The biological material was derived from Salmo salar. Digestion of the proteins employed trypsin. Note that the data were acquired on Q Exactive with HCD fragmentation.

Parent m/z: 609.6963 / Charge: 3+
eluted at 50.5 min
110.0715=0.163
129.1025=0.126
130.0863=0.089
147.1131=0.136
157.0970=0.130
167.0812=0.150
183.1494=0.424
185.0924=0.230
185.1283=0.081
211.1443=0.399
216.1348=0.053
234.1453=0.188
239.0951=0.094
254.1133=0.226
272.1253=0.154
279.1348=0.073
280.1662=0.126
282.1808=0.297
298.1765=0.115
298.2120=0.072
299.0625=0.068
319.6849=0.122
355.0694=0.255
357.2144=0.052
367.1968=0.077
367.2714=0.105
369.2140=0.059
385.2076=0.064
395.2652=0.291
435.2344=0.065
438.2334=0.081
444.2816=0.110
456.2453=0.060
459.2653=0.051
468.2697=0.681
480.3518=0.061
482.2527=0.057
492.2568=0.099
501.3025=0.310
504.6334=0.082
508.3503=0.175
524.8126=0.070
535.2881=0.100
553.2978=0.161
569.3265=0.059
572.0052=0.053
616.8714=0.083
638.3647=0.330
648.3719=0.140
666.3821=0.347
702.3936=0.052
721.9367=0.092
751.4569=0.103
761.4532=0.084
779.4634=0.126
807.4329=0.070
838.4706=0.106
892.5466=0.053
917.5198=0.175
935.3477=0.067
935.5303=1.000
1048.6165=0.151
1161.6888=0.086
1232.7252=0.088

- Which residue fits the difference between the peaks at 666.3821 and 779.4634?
  The peaks are 113.0813 apart, matching leucine or isoleucine (L/I) with residue mass 113.0841.

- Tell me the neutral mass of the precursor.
  It is 1826.067 Da, since (m/z − 1.00728) × 3 gives that value.

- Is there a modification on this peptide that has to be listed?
  No, none.

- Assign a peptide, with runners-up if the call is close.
  LPSSPLALLPSLHGPLSK (prob. 0.98)

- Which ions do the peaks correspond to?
  935.5303 (y9+); 468.2697 (y9++); 183.1494 (a2+); 211.1443 (b2+); 666.3821 (b7+); 638.3647 (y6+); 501.3025 (y5+); 282.1808 (internal PLA); 395.2652 (internal PLAL); 185.0924 (internal PS); 254.1133 (internal PSS-H2O); 234.1453 (y2+); 917.5198 (y9-H2O+); 508.3503 (internal PLALL); 110.0715 (imm(H)); 553.2978 (internal PSSPLA); 272.1253 (internal PSS); 1048.6165 (y10+); 167.0812 (internal PS-H2O); 648.3719 (b7-H2O+); 147.1131 (y1+); 157.0970 (internal PS-CO); 779.4634 (b8+); 129.1025 (y1-H2O+); 280.1662 (b3-H2O+); 319.6849 (y6++); 298.1765 (b3+); 444.2816 (y4+); 838.4706 (y8+); 751.4569 (y7+); 492.2568 (internal PSLHG); 721.9367 (y14++); 130.0863 (y1-NH3+); 1232.7252 (y12+); 1161.6888 (y11+); 761.4532 (b8-H2O+); 616.8714 (y12++); 185.1283 (internal LA); 367.1968 (b4-H2O+); 298.2120 (internal LAL); 524.8126 (y10++); 435.2344 (internal PSLH); 385.2076 (b4+); 369.2140 (internal SPLA); 216.1348 (y2-H2O+); 892.5466 (b9+); 572.0052 (y17+++); 357.2144 (a4+); 459.2653 (y9-H2O++)